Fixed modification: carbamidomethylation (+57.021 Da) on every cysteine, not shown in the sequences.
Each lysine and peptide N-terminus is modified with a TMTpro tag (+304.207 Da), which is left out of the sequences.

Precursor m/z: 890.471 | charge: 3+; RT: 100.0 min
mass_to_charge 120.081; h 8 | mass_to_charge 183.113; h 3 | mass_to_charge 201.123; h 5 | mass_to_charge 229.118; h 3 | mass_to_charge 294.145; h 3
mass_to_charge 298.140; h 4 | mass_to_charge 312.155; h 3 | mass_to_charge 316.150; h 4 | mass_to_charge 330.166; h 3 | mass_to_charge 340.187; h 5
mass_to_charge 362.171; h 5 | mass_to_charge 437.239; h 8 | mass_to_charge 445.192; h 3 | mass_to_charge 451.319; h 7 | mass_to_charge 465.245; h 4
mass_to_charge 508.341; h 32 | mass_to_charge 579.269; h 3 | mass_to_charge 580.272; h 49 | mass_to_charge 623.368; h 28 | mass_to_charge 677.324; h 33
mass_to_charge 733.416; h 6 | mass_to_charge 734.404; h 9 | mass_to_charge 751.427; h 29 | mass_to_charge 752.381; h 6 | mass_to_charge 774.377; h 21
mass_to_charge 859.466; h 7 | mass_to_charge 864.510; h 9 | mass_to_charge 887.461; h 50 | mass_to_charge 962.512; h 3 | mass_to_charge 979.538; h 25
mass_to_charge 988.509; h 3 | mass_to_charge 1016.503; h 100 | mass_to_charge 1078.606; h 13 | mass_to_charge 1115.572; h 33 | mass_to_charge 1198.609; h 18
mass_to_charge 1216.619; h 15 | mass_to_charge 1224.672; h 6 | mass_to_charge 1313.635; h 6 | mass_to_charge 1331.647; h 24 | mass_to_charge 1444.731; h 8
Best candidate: CDPPLEVTDLFVDIQDGK
Assignment confidence: near certain, 99%
Mods: only the fixed ones
Elemental formula: C106[13C]14H191N23[15N]4O38S
Calculated mass: 2668.3915 Da
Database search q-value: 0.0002
Observed mass: 2668.391 Da
Peak annotations: immonium F = 120.08, int(VT-H2O) = 183.11, int(VT) = 201.12, int(EV) = 229.12, int(VTD-H2O) = 298.14, int(EVT-H2O) = 312.16, int(VTD) = 316.15, int(EVT) = 330.17, int(PLE) = 340.19, int(FVD) = 362.17, int(PPLE) = 437.24, int(EVTD) = 445.19, y1+ = 451.32, b1+ = 465.25, y2+ = 508.34, b2+ = 580.27, y3+ = 623.37, b3+ = 677.32, y4-H2O+ = 733.42, y4-NH3+ = 734.40, y4+ = 751.43, b4+ = 774.38, a5+ = 859.47, y5+ = 864.51, b5+ = 887.46, y6-NH3+ = 962.51, y6+ = 979.54, a6+ = 988.51, b6+ = 1016.50, y7+ = 1078.61, b7+ = 1115.57, b8-H2O+ = 1198.61, b8+ = 1216.62, b9-H2O+ = 1313.64, b9+ = 1331.65, b10+ = 1444.73

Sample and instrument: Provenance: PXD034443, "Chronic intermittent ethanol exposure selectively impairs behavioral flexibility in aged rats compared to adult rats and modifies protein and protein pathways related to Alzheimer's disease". Organism: Rattus norvegicus. The sample: material: hippocampus; time: aged (70 weeks old at start); tmt mix: ethanol gavage and water gavage rats; fraction: 20. Enzyme used for proteolysis: trypsin. Recorded on Q Exactive HF.